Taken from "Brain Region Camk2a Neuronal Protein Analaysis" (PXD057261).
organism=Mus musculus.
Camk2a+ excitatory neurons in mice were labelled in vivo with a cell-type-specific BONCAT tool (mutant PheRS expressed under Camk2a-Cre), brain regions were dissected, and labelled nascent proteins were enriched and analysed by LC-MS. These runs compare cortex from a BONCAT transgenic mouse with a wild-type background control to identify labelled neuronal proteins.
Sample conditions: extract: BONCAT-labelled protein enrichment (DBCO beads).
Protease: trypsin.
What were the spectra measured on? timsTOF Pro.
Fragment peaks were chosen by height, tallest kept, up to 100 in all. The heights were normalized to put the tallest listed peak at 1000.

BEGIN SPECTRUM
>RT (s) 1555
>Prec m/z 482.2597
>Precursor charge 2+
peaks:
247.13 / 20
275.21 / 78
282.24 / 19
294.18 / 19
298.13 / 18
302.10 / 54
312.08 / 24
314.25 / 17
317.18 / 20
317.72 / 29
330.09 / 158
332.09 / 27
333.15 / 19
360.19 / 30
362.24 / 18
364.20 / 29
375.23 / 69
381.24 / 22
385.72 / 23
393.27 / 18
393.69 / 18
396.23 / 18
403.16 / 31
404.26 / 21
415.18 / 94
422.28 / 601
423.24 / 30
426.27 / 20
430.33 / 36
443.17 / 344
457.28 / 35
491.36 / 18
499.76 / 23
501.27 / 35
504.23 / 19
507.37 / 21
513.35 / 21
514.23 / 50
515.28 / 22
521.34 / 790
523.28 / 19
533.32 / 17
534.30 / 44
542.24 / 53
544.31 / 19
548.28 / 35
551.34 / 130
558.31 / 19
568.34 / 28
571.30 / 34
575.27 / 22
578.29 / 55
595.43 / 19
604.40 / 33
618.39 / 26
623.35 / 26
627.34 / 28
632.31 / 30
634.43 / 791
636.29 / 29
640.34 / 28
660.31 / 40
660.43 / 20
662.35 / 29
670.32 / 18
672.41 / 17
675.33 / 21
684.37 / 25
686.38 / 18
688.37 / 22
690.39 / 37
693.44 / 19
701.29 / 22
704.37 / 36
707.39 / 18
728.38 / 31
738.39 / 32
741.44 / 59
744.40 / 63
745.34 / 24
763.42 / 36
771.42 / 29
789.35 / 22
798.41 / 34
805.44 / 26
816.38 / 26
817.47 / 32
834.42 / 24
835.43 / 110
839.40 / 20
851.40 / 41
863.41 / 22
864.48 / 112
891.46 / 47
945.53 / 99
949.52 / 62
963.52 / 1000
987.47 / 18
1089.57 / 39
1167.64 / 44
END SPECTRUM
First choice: C(pyrocam)WLVFKK
How sure: 0.35
Neutral mass: 962.505 Da
Peak identities:
y2 275.21
y3 422.28
y4 521.34
y5 634.43
y5^2+ 317.72
b2 330.09
b3 443.17
b4 542.24
b2-H2O 312.08
a2 302.10
a3 415.18